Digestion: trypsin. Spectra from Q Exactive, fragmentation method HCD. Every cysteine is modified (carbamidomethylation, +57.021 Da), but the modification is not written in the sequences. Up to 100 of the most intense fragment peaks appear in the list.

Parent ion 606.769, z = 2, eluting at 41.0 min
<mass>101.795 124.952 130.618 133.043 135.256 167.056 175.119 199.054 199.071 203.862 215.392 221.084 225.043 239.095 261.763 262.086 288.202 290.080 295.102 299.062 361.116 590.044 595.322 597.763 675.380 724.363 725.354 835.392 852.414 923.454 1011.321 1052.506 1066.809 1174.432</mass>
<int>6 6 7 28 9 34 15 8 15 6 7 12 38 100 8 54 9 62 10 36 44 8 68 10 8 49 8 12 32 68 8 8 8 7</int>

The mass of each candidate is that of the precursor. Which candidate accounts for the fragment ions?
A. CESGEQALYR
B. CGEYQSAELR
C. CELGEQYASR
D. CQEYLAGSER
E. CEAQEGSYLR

The peptide is CEAQEGSYLR (E). b and y ion matches: 4 for A, 3 for B, 4 for C, 2 for D and 9 for E.

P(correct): 0.99
Fragment matches: 133.043 a1; 175.119 y1; 262.086 a2; 288.202 y2; 290.080 b2; 361.116 b3; 595.322 y5; 597.763 precursor-18^2+; 724.363 y6; 835.392 y7-17; 852.414 y7; 923.454 y8; 1052.506 y9